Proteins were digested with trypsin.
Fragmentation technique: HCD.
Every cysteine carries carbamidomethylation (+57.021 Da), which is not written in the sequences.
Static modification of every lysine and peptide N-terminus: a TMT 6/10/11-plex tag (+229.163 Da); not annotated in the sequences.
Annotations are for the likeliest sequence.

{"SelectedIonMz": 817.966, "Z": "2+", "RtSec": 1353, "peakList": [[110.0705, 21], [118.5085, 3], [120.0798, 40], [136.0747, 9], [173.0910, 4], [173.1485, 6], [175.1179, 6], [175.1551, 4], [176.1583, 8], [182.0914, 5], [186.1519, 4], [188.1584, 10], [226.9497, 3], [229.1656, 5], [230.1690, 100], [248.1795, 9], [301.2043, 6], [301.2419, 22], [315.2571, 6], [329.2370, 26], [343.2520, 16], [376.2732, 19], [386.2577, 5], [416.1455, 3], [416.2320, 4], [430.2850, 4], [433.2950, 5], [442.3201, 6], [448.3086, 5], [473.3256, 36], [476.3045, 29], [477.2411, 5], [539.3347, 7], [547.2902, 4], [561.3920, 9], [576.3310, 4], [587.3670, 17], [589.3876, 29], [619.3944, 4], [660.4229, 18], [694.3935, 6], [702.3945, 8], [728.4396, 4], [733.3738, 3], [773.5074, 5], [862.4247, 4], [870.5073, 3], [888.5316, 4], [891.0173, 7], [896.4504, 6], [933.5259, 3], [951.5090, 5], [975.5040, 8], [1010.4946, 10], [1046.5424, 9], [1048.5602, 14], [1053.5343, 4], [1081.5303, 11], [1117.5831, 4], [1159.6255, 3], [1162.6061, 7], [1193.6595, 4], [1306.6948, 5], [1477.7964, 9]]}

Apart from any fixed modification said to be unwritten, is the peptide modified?
None to report.

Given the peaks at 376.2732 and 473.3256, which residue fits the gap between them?
A difference of 97.0524 is observed; it matches proline (P), residue mass 97.0528.

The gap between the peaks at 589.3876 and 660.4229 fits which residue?
They sit 71.0353 apart, and that matches alanine (A) (residue mass 71.0371).

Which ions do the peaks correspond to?
* 120.0798 = imm(F)
* 230.1690 = tag ion
* 301.2419 = a1+
* 329.2370 = b1+
* 376.2732 = y1+
* 448.3086 = a2+
* 473.3256 = y2+
* 476.3045 = b2+
* 561.3920 = a3+
* 587.3670 = y3+
* 589.3876 = b3+
* 660.4229 = b4+
* 702.3945 = y4+
* 773.5074 = b5+
* 862.4247 = y5+
* 975.5040 = y6+
* 1046.5424 = y7+
* 1048.5602 = b7+
* 1159.6255 = y8+
* 1162.6061 = b8+
* 1306.6948 = y9+

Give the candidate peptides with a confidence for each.
VFLALCDNPK
Estimated probability: 0.99

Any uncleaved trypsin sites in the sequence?
No.

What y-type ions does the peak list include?
y1, y2, y3, y4, y5, y6, y7, y8 and y9.

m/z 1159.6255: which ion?
Assignment for m/z 1159.6255: y8+, i.e. the last 8 residues (LALCDNPK), charge 1+.